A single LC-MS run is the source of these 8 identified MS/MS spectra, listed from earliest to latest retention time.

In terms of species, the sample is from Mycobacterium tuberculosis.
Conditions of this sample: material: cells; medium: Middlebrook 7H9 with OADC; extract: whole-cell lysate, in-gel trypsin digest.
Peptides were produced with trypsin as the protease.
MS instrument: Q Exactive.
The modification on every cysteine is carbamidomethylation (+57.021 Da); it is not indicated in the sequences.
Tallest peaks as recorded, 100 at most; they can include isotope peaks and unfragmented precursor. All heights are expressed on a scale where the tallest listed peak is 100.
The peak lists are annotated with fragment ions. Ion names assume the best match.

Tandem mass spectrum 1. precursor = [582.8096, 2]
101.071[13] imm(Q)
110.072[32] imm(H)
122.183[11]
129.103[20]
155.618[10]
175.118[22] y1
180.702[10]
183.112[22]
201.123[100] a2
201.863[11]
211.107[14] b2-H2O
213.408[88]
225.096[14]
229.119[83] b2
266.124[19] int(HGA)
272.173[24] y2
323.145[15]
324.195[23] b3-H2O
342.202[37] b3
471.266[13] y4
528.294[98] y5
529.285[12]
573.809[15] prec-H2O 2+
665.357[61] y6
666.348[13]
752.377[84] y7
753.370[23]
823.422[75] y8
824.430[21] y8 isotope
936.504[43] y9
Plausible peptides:
#1 EVLASHGAQPR	99%
PTMs: none
Precursor mass error: -0.1 ppm
Source protein: Putative S-adenosyl-L-methionine-dependent methyltransferase Rv0281 (Rv0281, P9WFI9)

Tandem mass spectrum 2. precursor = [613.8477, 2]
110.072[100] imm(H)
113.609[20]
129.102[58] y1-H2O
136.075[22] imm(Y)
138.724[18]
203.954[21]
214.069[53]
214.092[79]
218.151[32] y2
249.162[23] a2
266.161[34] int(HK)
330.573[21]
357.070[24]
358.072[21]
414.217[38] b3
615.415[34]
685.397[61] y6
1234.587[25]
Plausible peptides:
#1 YLHKPEQLAK	90%
PTMs: none
Precursor mass error: -0.9 ppm
Source protein: Uncharacterized protein Rv1836c (Rv1836c, P9WLQ9)

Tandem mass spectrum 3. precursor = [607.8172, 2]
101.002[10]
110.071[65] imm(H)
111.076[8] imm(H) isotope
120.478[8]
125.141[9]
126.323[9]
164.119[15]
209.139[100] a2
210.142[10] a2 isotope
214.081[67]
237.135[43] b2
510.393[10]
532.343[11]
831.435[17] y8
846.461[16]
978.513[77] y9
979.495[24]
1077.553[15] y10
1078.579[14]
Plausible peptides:
#1 HVFESLAANAR	90%
PTMs: none
Precursor mass error: -0.4 ppm
Source protein: Imidazoleglycerol-phosphate dehydratase (hisB, P9WML9)

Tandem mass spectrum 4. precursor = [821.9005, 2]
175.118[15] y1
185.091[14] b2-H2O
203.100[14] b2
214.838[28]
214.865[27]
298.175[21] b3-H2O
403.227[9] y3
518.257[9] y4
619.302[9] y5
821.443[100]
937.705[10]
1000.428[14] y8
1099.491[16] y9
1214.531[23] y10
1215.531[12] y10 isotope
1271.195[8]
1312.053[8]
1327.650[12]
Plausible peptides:
#1 TTLIDVDEHTDVER	99%
PTMs: none
Precursor mass error: +1.1 ppm
Source protein: Mycocerosate synthase (mas, A0ABD4Q2W2)

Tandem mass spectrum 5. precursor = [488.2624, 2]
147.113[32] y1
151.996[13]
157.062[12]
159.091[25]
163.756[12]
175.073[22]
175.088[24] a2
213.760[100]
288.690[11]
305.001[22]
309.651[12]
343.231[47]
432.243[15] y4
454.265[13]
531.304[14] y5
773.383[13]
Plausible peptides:
#1 MAELVGVEK	90%
PTMs: none
Precursor mass error: -0.4 ppm

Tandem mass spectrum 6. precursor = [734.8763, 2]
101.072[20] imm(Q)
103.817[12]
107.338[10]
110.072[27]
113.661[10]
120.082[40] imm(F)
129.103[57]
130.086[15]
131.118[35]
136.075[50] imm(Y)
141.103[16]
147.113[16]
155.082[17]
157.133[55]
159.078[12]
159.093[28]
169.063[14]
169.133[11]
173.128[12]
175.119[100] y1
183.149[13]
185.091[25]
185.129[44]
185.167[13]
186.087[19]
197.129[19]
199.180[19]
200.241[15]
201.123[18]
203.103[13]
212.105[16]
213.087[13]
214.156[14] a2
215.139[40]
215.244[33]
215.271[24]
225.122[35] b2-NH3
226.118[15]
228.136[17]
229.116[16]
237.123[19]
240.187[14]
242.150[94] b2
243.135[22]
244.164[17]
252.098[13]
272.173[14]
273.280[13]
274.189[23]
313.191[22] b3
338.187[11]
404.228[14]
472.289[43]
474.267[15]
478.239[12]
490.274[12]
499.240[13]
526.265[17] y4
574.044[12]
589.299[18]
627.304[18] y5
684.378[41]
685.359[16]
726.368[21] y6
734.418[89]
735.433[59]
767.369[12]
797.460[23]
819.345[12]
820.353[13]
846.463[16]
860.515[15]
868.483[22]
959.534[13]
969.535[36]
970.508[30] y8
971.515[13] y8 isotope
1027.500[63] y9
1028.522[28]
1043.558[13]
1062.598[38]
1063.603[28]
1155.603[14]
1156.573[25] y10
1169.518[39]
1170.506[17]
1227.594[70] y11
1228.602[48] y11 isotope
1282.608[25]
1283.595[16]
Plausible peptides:
#1 IQAEGPFVTYSTR	99%
PTMs: none
Precursor mass error: +1.5 ppm

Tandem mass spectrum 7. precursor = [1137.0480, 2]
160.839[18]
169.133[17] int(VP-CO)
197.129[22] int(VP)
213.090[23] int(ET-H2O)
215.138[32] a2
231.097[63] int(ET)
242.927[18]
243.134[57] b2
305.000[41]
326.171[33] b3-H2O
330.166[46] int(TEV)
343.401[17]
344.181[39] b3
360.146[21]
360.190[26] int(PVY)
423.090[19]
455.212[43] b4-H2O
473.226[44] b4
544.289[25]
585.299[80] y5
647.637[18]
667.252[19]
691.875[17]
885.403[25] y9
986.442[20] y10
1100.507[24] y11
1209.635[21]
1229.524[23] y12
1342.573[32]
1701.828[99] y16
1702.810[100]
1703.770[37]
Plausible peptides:
#1 LETEVPVYLENTAGGDHAMAR	90%
PTMs: none
Precursor mass error: +0.9 ppm
Source protein: Probable endonuclease 4 (end, P9WQ13)

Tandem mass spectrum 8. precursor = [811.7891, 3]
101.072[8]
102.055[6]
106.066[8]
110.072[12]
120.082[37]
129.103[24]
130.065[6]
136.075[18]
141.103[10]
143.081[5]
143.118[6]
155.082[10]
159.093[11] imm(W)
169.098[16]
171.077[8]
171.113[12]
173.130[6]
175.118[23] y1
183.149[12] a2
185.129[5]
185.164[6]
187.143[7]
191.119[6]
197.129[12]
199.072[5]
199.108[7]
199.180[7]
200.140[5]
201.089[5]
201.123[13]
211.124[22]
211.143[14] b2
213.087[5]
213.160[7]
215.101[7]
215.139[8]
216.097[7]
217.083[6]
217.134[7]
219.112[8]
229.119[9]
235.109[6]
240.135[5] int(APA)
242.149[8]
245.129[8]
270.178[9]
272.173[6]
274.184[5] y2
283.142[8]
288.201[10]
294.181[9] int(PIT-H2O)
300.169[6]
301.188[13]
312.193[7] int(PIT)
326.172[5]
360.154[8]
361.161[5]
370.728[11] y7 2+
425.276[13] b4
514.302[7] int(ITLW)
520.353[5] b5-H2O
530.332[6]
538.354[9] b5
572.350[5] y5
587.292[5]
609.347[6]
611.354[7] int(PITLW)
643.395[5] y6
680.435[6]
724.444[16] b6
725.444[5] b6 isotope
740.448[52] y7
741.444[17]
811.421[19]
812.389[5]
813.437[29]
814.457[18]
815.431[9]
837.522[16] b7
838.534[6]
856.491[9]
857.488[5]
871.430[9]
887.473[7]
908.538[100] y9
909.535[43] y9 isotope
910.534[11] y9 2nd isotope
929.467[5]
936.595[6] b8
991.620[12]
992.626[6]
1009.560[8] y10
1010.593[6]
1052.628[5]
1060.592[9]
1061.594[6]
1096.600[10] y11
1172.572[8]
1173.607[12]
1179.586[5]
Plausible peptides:
#1 LPITLWIVDTNASTPAPAANLVR	99%
PTMs: none
Precursor mass error: +1.1 ppm
Source protein: Putative diacylated glycolipid transporter LprF (lprF, P9WK47)